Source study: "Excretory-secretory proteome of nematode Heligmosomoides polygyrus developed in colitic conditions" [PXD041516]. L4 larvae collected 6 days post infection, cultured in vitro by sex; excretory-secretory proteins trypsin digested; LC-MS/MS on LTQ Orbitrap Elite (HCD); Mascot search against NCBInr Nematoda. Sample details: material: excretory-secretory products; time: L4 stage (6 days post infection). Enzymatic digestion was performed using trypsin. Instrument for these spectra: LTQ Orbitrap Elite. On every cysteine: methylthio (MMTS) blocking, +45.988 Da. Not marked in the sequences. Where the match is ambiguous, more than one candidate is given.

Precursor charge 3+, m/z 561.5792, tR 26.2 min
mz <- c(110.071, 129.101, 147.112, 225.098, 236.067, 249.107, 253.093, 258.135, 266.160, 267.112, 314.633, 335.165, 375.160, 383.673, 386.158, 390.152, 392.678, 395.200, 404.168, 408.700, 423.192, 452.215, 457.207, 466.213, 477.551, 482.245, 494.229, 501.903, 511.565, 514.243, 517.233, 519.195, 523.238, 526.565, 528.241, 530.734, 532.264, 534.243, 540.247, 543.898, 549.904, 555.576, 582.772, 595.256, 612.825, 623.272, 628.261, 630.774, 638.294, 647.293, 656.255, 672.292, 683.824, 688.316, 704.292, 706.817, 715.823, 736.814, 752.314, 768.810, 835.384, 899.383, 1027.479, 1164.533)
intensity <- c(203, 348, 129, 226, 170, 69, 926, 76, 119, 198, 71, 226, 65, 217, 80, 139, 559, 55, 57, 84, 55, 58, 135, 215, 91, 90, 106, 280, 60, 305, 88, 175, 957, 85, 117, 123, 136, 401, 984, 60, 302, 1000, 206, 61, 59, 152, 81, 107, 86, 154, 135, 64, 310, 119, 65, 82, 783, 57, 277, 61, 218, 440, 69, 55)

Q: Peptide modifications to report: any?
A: Yes, the peptide is modified: oxidation on M11.

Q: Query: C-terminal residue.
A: Lysine (K).

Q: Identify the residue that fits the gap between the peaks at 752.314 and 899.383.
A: With a residue mass of 147.068, phenylalanine (F) matches the gap of 147.069.

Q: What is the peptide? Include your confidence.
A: DHHEHKFEEAM(ox)EK
Reliability: 99%

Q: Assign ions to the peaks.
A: imm(H) (110.071); y1-H2O (129.101); y1 (147.112); a2 (225.098); b2 (253.093); internal HK (266.160); b6-H2O 2+ (383.673); internal HHE-H2O (386.158); b3 (390.152); b6 2+ (392.678); internal HHE (404.168); y3 (423.192); b7-H2O 2+ (457.207); b7 2+ (466.213); y11 3+ (477.551); y8-CH4SO 2+ (482.245); y4 (494.229); y8 2+ (514.243); b4 (519.195); y12 3+ (523.238); b8 2+ (530.734); internal HEHK (532.264); parent-CH4SO 3+ (540.247); parent-H2O 3+ (555.576); y9 2+ (582.772); b9 2+ (595.256); y5 (623.272); a5 (628.261); b10 2+ (630.774); y10-H2O 2+ (638.294); y10 2+ (647.293); b5 (656.255); y11-CH4SO 2+ (683.824); y6-CH4SO (688.316); b11 2+ (704.292); y11-H2O 2+ (706.817); y11 2+ (715.823); y6 (752.314); b12 2+ (768.810); y7-CH4SO (835.384); y7 (899.383); y8 (1027.479); y9 (1164.533)